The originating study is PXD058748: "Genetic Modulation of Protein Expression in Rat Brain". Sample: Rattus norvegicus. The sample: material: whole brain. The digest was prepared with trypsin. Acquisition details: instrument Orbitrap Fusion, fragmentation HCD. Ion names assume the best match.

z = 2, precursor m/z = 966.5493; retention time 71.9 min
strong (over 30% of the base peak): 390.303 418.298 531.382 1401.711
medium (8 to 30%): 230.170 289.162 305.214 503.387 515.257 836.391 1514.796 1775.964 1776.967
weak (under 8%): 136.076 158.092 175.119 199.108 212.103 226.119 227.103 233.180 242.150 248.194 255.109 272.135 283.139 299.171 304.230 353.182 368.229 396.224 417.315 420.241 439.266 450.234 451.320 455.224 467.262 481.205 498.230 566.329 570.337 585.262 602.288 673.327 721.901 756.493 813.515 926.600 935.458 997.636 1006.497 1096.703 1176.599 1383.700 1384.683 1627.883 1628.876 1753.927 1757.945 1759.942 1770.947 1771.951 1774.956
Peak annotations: y(1) at 175.12; y(2) at 289.16; y(4) at 515.26; y(5) at 602.29; y(6) at 673.33; y(7) at 836.39; y(8) at 935.46; y(9) at 1006.50; y(11) at 1176.60; y(13) at 1401.71; y(14) at 1514.80; b(1) at 418.30; b(2) at 531.38; b(4) at 756.49; b(5) at 813.52; b(6) at 926.60; b(7) at 997.64; b(8) at 1096.70; y(1)-17 at 158.09; y(2)-17 at 272.14; y(4)-17 at 498.23; y(5)-17 at 585.26; y(13)-18 at 1383.70; y(13)-17 at 1384.68; a(1) at 390.30; a(2) at 503.39; internal PE-28 at 199.11; internal PQ at 226.12; internal PE at 227.10; internal GLA at 242.15; internal PQG at 283.14; internal QGL at 299.17; internal LPQG at 396.22; internal PQGLA at 467.26; internal PQGLAV at 566.33; immonium Y at 136.08; intact tag at 305.21
Matches: {"[TMTpro]-LLPQGLAVYASPENR": "99%"}
Modified residues: a TMTpro tag on the N-terminus; Elemental formula: C81[13C]7H143N21[15N]2O25; Calculated mass: 1931.0801 Da; Matched intensity: 80%; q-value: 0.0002; Observed mass: 1931.084 Da; Order not shown by the fragments: P3-Q4, P12-E13